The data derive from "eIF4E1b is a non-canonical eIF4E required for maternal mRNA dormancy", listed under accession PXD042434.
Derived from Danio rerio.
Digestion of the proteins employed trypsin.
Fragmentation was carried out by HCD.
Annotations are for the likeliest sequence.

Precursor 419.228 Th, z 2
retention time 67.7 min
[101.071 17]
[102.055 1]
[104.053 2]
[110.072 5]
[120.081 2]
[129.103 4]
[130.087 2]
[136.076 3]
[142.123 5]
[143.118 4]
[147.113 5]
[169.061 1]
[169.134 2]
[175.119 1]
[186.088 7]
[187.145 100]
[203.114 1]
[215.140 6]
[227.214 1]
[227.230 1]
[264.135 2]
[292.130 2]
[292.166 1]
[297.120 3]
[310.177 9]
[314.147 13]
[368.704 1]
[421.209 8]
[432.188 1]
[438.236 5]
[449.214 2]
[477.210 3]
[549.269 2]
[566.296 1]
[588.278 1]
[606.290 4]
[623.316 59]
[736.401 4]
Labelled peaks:
* 147.113 = y(1) +K
* 310.177 = y(2) +Y
* 438.236 = y(3) +Q
* 566.296 = y(4) +Q
* 623.316 = y(5) +G
* 736.401 = y(6) +I
* 368.704 = y(6) 2+
* 215.140 = b(2) +TI
* 129.103 = y(1)-H2O
* 130.087 = y(1)-NH3
* 292.166 = y(2)-H2O
* 421.209 = y(3)-NH3
* 549.269 = y(4)-NH3
* 606.290 = y(5)-NH3
* 187.145 = a(2)
* 186.088 = int. GQ
* 264.135 = int. QY-CO
* 292.130 = int. QY
* 314.147 = int. GQQ
* 477.210 = int. GQQY
* 101.071 = immonium Q
* 136.076 = immonium Y
Rank 1: TIGQQYK
Match confidence: firm
Other possibilities: none found
Intensity explained: 88%
Bonds covered: 6 of 6
Taxon: Danio rerio
Observed mass: 836.441 Da
Order not fixed by the main ion series: none